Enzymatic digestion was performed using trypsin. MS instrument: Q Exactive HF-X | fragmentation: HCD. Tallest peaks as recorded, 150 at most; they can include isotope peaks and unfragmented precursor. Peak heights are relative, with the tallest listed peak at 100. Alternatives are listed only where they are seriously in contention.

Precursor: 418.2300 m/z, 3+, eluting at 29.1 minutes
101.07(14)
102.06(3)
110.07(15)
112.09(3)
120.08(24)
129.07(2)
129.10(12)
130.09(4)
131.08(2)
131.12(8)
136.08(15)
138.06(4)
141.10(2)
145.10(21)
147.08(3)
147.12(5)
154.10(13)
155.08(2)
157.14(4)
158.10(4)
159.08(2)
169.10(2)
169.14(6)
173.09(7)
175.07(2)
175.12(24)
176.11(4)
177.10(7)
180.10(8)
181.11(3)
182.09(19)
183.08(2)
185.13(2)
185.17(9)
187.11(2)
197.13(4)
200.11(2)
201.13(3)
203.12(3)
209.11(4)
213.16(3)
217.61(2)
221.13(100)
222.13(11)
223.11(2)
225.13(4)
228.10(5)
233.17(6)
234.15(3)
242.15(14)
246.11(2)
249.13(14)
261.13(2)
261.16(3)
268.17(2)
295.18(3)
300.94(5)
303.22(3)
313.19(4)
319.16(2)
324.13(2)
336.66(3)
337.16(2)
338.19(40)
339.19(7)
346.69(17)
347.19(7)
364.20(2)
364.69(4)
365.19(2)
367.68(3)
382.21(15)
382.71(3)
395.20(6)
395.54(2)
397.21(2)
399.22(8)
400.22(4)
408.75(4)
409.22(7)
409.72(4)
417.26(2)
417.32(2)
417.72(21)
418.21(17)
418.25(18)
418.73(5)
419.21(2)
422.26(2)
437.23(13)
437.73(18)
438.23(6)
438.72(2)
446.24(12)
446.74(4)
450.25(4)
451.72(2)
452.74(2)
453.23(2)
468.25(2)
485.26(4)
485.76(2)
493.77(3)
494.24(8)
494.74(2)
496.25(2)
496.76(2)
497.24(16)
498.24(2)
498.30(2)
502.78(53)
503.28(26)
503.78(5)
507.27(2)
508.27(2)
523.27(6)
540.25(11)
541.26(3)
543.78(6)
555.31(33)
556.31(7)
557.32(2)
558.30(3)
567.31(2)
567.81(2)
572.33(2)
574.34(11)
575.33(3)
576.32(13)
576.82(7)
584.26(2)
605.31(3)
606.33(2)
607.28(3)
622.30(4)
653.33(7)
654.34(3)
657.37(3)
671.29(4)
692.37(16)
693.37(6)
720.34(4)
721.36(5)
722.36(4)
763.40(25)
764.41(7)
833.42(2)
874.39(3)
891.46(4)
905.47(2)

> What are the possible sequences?
TFLQAHGVSHR
Confidence: secure, 99%

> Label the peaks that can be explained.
[(175.12, "y1"), (399.22, "y3"), (555.31, "y5"), (692.37, "y6"), (346.69, "y6++"), (763.40, "y7"), (382.21, "y7++"), (891.46, "y8"), (446.24, "y8++"), (502.78, "y9++"), (576.32, "y10++"), (249.13, "b2"), (158.10, "y1-NH3"), (437.23, "y8-H2O++"), (437.73, "y8-NH3++"), (493.77, "y9-H2O++"), (567.31, "y10-H2O++"), (221.13, "a2"), (169.10, "VS-H2O internal"), (181.11, "AH-CO internal"), (187.11, "VS internal"), (200.11, "QA internal"), (209.11, "AH internal"), (233.17, "FL-CO internal"), (242.15, "LQ internal"), (261.16, "FL internal"), (313.19, "LQA internal"), (337.16, "QAH internal"), (450.25, "LQAH internal"), (101.07, "Imm-Q"), (110.07, "Imm-H"), (112.09, "Imm-R-NH3"), (120.08, "Imm-F"), (222.13, "a2 iso1"), (347.19, "y6++ iso1"), (382.71, "y7++ iso1"), (400.22, "y3 iso1"), (438.23, "y8-NH3++ iso1"), (438.72, "y8-NH3++ iso2"), (446.74, "y8++ iso1"), (503.28, "y9++ iso1"), (503.78, "y9++ iso2"), (556.31, "y5 iso1"), (557.32, "y5 iso2"), (576.82, "y10++ iso1"), (693.37, "y6 iso1"), (764.41, "y7 iso1")]
Further peaks fit a co-eluting peptide: TASSAIDHAYSK, 3+, precursor 417.54. Ions: y1 147.12, b2 173.09, y2 234.15, y3 397.21, y4 468.25, y5 605.31, y6 720.34, y7 833.42